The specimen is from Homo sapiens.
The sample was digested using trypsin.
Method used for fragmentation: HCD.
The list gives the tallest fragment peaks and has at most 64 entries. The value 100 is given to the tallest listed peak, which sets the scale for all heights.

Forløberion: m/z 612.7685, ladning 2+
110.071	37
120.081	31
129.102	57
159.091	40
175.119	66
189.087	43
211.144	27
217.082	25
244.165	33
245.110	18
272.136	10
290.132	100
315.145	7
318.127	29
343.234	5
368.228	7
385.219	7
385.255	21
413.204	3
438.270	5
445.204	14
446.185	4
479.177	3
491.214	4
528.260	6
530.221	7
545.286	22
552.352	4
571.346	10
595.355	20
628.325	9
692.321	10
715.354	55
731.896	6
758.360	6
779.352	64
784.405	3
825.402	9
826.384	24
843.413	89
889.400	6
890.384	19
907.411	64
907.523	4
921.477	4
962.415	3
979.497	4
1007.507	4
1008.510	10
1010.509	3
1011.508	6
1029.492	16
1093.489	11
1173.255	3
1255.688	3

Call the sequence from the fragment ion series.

The precursor's neutral mass is 1223.522 Da, given m/z 612.7685 and charge 2+.

y fragments, read from the C-terminus, starting with one water and one proton (19.018):
y1 175.119: +156.101 = R
y3 385.255: +210.136 = possibly L/I + P (order not shown)
y4 545.286: +160.031 = C(+57.02)
y5 692.321: +147.035 = M(+15.99)
y6 779.352: +87.031 = S
y7 907.411: +128.059 = Q
y8 1093.489: +186.078 = W
What is left from the last y ion to MH+: 131.04 = M

Start at 1.007 (a proton) and follow the b series from the N-terminus:
b2 318.127: +317.120 = possibly M + W (order not shown)
b3 446.185: +128.058 = Q

So far the sequence reads MWQSM[+15.9949]C[+57.0215]<gap 210.136>R, with masses in place of the unread parts.

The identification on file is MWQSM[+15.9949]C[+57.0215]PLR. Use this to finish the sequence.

210.136 Da is PL, whose residues add up to 210.137.
Total: 1223.525 Da calculated, 1223.522 Da from the precursor.

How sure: 0.99
Fragment ions:
  159.091 imm. W
  175.119 y1
  211.144 internal PL
  290.132 a2
  315.145 internal WQ
  318.127 b2
  368.228 y3-NH3
  385.255 y3
  445.204 y7-H2O^2
  446.185 b3
  528.260 y4-NH3
  545.286 y4
  628.325 y5-CH4SO
  692.321 y5
  715.354 y6-CH4SO
  779.352 y6
  843.413 y7-CH4SO
  889.400 y7-H2O
  890.384 y7-NH3
  907.411 y7
  1029.492 y8-CH4SO
  1093.489 y8